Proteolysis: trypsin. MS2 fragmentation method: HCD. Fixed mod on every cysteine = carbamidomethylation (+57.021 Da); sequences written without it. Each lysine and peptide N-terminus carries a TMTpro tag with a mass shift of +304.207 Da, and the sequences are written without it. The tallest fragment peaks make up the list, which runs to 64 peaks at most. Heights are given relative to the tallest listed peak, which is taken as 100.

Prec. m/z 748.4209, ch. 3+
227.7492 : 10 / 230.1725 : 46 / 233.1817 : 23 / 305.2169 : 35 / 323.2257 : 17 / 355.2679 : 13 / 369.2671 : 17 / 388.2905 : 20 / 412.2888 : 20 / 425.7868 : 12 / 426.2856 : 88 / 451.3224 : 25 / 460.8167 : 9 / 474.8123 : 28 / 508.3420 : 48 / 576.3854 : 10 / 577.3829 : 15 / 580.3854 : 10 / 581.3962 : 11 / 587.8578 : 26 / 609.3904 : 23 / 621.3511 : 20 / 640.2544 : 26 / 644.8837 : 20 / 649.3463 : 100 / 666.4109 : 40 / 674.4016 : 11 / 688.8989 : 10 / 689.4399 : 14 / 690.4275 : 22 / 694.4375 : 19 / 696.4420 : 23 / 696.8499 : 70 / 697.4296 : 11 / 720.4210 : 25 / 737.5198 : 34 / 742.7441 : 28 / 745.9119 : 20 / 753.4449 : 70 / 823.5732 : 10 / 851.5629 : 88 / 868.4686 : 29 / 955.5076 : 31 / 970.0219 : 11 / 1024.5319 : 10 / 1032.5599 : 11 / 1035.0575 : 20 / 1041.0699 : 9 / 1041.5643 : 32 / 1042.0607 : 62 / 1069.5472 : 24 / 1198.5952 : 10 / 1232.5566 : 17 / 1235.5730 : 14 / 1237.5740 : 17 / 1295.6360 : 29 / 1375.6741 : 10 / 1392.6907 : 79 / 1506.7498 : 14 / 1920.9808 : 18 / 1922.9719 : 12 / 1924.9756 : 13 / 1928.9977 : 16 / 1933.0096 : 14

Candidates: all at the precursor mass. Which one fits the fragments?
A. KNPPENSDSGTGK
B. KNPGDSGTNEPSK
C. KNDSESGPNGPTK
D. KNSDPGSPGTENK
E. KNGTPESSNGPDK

The peptide is KNPPENSDSGTGK (A). b and y ions matched in the spectrum: 21 for A, 10 for B, 8 for C, 8 for D and 9 for E.

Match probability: 0.99
Annotated peaks:
305.2169,intact tag
369.2671,b1++
426.2856,b2++
451.3224,y1+
474.8123,b3++
508.3420,y2+
587.8578,b5++
609.3904,y3+
644.8837,b6++
666.4109,y4+
696.8499,y11++
737.5198,b1+
742.7441,prec-NH3+++
745.9119,b8++
753.4449,y5+
823.5732,a2+
851.5629,b2+
868.4686,y6+
955.5076,y7+
1069.5472,y8+
1198.5952,y9+
1295.6360,y10+
1375.6741,y11-NH3+
1392.6907,y11+
1506.7498,y12+